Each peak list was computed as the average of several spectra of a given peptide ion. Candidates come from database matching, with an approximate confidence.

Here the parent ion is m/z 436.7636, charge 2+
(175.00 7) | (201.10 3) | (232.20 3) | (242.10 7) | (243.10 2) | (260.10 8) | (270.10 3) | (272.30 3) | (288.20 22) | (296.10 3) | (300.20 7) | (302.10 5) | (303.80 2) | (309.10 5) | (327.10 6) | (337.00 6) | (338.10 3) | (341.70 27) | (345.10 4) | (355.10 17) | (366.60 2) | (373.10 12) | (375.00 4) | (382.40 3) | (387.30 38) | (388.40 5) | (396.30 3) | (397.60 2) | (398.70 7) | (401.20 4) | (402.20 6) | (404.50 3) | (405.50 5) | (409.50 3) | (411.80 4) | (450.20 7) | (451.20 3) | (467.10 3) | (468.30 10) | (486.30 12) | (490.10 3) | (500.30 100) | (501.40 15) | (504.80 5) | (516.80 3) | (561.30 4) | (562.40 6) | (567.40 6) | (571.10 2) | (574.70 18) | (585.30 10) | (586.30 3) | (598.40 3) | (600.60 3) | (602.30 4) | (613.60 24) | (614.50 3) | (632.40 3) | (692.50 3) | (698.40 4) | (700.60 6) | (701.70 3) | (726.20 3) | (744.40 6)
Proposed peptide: DGSILVLR (0.99)
Backbone bonds with an ion: 5 of 7 | Organism: Schizosaccharomyces pombe
Explained peaks: 242.10 is b3-H2O+, 260.10 is b3+, 288.20 is y2+, 341.70 is y6-H2O++, 355.10 is b4-H2O+, 373.10 is b4+, 387.30 is y3+, 388.40 is y3+ isotope, 468.30 is b5-H2O+, 486.30 is b5+, 500.30 is y4+, 501.40 is y4+ isotope, 567.40 is b6-H2O+, 585.30 is b6+, 586.30 is b6+ isotope, 613.60 is y5+, 614.50 is y5+ isotope, 698.40 is b7+

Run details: The sample was obtained from Schizosaccharomyces pombe. The fragmentation method was CID. Fragment m/z values are accurate only to about 0.5.